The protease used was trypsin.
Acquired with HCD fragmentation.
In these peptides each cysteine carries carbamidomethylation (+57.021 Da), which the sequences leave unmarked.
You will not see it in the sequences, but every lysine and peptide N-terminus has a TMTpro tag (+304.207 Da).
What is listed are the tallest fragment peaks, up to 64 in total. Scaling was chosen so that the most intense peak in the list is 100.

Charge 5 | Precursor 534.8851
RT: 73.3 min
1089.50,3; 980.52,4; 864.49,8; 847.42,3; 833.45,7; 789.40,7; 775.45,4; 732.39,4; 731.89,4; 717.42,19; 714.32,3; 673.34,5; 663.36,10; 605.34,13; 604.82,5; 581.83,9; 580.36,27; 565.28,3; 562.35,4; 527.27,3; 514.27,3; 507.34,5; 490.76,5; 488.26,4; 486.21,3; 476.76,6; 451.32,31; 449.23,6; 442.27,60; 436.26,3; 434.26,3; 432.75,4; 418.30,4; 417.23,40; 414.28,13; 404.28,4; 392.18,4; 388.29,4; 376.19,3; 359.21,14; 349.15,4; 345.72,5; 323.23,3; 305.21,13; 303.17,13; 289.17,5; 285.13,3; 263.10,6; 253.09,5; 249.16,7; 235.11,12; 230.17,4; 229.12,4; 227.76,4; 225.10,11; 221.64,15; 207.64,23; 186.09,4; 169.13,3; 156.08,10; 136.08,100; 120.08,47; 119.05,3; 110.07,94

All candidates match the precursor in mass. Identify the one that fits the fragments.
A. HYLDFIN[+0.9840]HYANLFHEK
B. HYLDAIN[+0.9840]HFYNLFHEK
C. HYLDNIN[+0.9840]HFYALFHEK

A, peptide HYLDFIN[+0.9840]HYANLFHEK.

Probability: 0.98
Labelled peaks:
- 110.07: imm(H)
- 120.08: imm(F)
- 136.08: imm(Y)
- 186.09: internal AN
- 221.64: b1(2+)
- 225.10: internal N[+0.9840]H-CO
- 229.12: internal LD
- 235.11: internal YA
- 253.09: internal N[+0.9840]H
- 263.10: internal DF
- 285.13: internal FH
- 303.17: b2(2+)
- 305.21: cleaved tag
- 349.15: internal YAN
- 359.21: y3(2+)
- 376.19: internal LDF
- 392.18: internal YLD
- 414.28: a1
- 417.23: b4(2+)
- 432.75: y4(2+)
- 442.27: b1
- 449.23: b8(3+)
- 451.32: y1
- 486.21: internal HYAN
- 488.26: y9(3+)
- 490.76: b5(2+)
- 527.27: b10(3+)
- 562.35: y2-H2O
- 565.28: b11(3+)
- 580.36: y2
- 581.83: y7(2+)
- 604.82: b7(2+)
- 605.34: b2
- 663.36: y8(2+)
- 673.34: b8(2+)
- 717.42: y3
- 731.89: y9(2+)
- 732.39: y9(2+) iso1
- 789.40: y10(2+)
- 833.45: b4
- 847.42: b11(2+)
- 864.49: y4
- 980.52: b5